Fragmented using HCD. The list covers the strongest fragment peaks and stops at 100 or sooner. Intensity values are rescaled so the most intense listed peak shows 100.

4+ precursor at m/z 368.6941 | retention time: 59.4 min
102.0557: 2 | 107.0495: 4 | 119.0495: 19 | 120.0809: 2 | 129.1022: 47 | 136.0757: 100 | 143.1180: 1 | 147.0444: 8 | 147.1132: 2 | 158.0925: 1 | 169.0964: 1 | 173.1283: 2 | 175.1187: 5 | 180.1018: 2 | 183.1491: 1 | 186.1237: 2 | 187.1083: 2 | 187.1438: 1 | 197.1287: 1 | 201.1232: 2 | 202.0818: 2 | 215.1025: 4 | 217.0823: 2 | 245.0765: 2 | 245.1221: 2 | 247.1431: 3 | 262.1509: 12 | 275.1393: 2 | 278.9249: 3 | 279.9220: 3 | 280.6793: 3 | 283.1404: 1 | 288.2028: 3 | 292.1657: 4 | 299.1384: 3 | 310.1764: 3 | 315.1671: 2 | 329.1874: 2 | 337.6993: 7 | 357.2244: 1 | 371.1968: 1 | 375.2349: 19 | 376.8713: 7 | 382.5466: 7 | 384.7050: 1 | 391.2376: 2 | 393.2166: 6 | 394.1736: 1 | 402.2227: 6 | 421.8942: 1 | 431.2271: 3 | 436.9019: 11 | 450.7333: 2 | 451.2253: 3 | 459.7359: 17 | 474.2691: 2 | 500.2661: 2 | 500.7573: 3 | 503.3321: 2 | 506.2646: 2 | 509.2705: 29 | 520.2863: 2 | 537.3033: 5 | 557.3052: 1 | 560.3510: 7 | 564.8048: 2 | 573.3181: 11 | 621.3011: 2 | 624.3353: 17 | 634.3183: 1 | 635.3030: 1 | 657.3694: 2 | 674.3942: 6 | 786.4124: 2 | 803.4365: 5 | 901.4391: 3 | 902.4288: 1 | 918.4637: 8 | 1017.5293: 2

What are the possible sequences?
#1 YYKVDENGKISR (confidence 99%)

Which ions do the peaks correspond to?
136.0757  immonium Y
509.2705  y9^2
375.2349  y3
459.7359  y8^2
262.1509  y2
436.9019  y11^3
573.3181  y10^2
918.4637  y8
560.3510  y5
337.6993  y6^2
382.5466  y10^3
402.2227  y7^2
393.2166  y7-18^2
674.3942  y6
175.1187  y1
803.4365  y7
292.1657  int(YK)
215.1025  int(VD)
280.6793  y5^2
299.1384  a2
451.2253  y8-17^2
500.7573  y9-17^2
901.4391  y8-17
564.8048  y10-17^2
503.3321  y4
173.1283  int(IS-28)
500.2661  y9-18^2
187.1083  int(VD-28)
786.4124  y7-17
245.0765  int(DE)
201.1232  int(IS)
506.2646  int(YKVD)
329.1874  y6-17^2
657.3694  y6-17
1017.5293  y9
217.0823  int(DE-28)
186.1237  int(GK)
102.0557  immonium E
450.7333  y8-18^2
245.1221  y2-17
158.0925  y1-17
357.2244  y3-18